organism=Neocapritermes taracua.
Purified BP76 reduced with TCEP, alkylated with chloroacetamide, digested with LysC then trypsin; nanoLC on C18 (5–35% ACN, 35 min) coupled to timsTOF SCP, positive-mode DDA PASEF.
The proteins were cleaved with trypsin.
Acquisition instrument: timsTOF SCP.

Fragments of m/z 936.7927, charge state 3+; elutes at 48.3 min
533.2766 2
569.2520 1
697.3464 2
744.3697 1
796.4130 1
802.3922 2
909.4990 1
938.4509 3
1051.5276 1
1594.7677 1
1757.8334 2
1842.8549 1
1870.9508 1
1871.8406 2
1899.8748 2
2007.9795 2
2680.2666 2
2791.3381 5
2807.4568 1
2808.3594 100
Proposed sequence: KPDENIVLGFGFYNYLHGPNPFNR
Conf.: probable, 90%
Bonds covered: 11 of 23; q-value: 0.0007; Neutral mass: 2807.356 Da; Residues whose order the peaks leave open: P2-I6, F10-N14, P19-N20, P21-R24
Labelled peaks: y4 at 533.2766; b6 at 697.3464; y6 at 744.3697; b7 at 796.4130; b8 at 909.4990; y8 at 938.4509; y9 at 1051.5276; b14 at 1594.7677; b15 at 1757.8334; y15 at 1842.8549; y16 at 1899.8748; b17 at 2007.9795; y23 at 2680.2666; precursor at 2808.3594